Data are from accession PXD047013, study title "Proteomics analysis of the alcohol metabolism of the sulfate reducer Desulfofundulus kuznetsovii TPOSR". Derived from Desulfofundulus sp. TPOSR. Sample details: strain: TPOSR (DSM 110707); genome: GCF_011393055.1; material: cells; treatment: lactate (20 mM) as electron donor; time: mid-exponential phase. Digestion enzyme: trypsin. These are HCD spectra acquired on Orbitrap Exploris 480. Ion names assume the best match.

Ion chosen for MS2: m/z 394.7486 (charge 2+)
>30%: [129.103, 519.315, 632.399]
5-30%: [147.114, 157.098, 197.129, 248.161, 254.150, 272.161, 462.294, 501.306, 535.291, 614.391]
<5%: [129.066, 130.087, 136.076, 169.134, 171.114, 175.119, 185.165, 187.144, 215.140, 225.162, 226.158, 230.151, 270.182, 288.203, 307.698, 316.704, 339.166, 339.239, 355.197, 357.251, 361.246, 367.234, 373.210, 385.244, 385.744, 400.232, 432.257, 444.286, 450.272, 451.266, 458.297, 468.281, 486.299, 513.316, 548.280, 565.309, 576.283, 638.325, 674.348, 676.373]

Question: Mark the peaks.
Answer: 129.103 is a2, 130.087 is y1-NH3, 147.114 is y1, 157.098 is b2, 171.114 is int LG, 187.144 is int TI-CO, 197.129 is int TI-H2O, 215.140 is int TI, 230.151 is y2-H2O, 248.161 is y2, 254.150 is int LGT-H2O, 270.182 is b3, 272.161 is int LGT, 307.698 is y6-H2O++, 316.704 is y6++, 361.246 is y3, 373.210 is int GTIT, 385.244 is int LGTI, 385.744 is precursor-H2O++, 444.286 is y4-H2O, 462.294 is y4, 501.306 is y5-H2O, 519.315 is y5, 614.391 is y6-H2O, 632.399 is y6

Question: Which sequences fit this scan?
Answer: GVLGTITK [confident]

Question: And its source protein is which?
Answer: Protein-arginine kinase (mcsB, A0A1M6JZ25, Desulfofundulus thermosubterraneus), residues 196 to 203.

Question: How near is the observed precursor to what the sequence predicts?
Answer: Theoretical m/z 394.7475; mass error +2.9 ppm.